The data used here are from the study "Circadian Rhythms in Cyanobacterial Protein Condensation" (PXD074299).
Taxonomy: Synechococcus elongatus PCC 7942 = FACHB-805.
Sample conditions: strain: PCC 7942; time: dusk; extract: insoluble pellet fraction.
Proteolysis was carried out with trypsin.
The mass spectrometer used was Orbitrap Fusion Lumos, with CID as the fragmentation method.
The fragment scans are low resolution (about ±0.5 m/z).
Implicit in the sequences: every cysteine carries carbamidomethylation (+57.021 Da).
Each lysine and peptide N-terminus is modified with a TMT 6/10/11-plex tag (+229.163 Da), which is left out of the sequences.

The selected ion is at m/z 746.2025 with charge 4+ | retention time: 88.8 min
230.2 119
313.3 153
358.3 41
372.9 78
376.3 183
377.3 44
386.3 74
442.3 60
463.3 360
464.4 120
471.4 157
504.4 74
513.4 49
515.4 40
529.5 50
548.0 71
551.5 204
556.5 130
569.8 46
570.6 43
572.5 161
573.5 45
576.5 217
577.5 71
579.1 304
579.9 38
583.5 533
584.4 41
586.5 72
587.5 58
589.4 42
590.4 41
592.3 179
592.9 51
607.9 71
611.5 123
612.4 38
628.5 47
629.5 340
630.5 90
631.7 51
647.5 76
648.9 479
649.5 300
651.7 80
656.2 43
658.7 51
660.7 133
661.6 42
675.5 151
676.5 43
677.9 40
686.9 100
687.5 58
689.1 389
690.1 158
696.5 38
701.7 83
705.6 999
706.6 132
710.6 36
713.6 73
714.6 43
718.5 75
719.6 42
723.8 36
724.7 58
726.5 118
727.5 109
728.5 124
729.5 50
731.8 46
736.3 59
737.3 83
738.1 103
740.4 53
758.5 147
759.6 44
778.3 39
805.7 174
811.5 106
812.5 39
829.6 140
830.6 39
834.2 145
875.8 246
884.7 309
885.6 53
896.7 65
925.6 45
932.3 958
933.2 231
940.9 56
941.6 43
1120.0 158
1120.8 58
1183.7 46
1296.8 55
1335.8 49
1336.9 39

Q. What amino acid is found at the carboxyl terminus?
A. Lysine, i.e. K.

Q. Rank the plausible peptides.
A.
1) LVNPGSVESALLAEGTLKPAISK 0.99

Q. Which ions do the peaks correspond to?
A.
* 358.3 = y1-H2O
* 376.3 = y1
* 377.3 = y1 13C
* 442.3 = b2
* 463.3 = y2
* 464.4 = y2 13C
* 551.5 = y6^2+
* 556.5 = b3
* 576.5 = y3
* 577.5 = y3 13C
* 629.5 = y4-H2O
* 630.5 = y4-H2O 13C
* 647.5 = y4
* 648.9 = b11^2+
* 686.9 = y9^2+
* 705.6 = b12^2+
* 710.6 = b5
* 726.5 = y5-H2O
* 758.5 = y18^3+
* 805.7 = b14^2+
* 834.2 = b15^2+
* 875.8 = b16-H2O^2+
* 884.7 = b16^2+
* 896.7 = b7
* 932.3 = b17-H2O^2+
* 1120.0 = b18^2+
* 1183.7 = b10
* 1296.8 = b11

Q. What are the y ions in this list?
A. y1, y2, y3, y4, y6, y9 and y18.

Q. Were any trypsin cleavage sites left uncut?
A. Missed cleavages: none.